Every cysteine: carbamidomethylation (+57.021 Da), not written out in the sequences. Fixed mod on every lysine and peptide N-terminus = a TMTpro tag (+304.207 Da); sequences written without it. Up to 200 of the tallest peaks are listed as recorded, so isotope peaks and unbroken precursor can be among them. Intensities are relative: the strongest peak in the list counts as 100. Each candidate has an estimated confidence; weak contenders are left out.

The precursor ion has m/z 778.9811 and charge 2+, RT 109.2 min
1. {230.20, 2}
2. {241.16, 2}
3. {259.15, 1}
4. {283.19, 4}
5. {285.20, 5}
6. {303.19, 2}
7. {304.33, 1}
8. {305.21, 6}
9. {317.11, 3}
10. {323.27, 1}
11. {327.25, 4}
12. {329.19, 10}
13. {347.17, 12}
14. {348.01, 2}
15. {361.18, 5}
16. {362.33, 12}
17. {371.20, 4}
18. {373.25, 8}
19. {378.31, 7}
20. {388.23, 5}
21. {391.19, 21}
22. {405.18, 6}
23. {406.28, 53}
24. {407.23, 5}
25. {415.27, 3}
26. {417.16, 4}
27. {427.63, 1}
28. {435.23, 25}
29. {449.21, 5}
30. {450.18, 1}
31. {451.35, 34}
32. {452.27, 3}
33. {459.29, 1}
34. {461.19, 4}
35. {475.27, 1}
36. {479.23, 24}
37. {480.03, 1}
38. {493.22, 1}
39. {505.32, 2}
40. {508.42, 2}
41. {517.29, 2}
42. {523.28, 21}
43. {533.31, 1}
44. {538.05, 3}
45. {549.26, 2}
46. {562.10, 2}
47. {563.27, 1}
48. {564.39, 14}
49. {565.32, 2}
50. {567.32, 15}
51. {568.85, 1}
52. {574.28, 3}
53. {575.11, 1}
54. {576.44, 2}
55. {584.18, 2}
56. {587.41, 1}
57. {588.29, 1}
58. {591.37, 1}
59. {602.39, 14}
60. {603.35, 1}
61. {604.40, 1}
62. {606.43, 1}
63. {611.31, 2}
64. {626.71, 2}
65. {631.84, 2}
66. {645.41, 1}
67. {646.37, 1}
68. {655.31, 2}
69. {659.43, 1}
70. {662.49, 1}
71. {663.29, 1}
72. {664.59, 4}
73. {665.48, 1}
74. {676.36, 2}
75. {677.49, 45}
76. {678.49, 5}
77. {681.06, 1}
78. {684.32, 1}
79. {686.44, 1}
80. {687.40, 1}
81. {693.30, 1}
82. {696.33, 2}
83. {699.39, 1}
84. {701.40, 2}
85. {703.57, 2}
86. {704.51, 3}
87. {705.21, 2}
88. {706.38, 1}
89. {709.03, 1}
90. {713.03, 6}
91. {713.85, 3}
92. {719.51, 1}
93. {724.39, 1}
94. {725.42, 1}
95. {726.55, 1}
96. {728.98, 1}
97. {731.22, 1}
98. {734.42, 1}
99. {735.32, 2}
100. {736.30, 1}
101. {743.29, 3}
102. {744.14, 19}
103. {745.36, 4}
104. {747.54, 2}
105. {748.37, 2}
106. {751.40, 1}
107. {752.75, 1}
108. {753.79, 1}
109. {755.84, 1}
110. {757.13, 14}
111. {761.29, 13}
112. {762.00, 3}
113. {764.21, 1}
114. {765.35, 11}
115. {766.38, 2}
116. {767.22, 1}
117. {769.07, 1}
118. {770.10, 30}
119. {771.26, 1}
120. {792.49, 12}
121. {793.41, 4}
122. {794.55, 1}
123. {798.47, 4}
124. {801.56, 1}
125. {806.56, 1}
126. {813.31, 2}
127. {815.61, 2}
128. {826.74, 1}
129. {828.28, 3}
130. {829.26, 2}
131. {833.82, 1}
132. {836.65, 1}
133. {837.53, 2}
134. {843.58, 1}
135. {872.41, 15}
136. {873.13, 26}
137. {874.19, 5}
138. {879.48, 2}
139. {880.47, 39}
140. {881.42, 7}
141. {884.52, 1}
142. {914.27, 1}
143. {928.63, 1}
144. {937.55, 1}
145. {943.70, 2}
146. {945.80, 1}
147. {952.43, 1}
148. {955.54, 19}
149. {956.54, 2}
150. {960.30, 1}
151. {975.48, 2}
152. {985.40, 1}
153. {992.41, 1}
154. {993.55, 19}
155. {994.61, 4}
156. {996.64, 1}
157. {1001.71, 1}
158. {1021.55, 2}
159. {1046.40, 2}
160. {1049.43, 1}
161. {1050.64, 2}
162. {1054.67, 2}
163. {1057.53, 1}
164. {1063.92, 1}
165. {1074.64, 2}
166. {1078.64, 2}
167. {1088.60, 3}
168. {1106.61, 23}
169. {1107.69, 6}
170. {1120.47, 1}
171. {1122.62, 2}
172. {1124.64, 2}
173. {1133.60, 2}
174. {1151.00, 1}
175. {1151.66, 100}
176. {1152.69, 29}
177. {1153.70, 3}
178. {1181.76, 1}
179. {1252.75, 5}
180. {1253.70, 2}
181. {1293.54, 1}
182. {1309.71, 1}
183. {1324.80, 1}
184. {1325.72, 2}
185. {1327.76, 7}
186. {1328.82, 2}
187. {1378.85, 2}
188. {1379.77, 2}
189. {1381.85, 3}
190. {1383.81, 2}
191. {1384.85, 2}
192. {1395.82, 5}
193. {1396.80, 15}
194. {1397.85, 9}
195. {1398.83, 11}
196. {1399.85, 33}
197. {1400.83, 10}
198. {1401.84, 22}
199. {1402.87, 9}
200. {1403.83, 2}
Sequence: TPVYDLLK
Reliability: very strong
Mods: only the fixed ones; Molecular formula: C61[13C]14H123N11[15N]4O19; Monoisotopic mass: 1555.9471 Da; Mass error: +0.4 ppm; Bond coverage: 6 of 7; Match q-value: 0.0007; Protein: RISC-loading complex subunit TARBP2 (TARBP2, Q15633); Location: 45-52; Species: Homo sapiens
Ions assigned:
ion	m/z
y7	1151.66
b1	406.28
y3	677.49
b5	880.47
y1	451.35
precursor-H2O++	770.10
y7 13C	1152.69
b7	1106.61
b6	993.55
y5	955.54
y7-H2O++	567.32
b3	602.39
y2	564.39
y4	792.49
b4	765.35
a1	378.31
b5 13C	881.42
b7 13C	1107.69
b1 13C	407.23
y3 13C	678.49
b6 13C	994.61
y4 13C	793.41
b7-H2O	1088.60
y1 13C	452.27
b4 13C	766.38
y5 13C	956.54
y7-H2O	1133.60
y2 13C	565.32
b3 13C	603.35

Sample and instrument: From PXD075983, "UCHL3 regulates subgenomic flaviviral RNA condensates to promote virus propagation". The specimen is from Homo sapiens. Recorded for this sample: strain: HEK293; material: streptavidin pulldown of cell lysate; extract: biotinylated proteins (BASU proximity labelling, streptavidin enrichment); mixed conditions: ZIKV sfRNA-BoxB or control RNA motif, Zika virus or mock infection. The enzyme used for digestion was trypsin. Run on Q Exactive HF, fragmented with CID. MS2 resolution: low (0.5 m/z tolerance).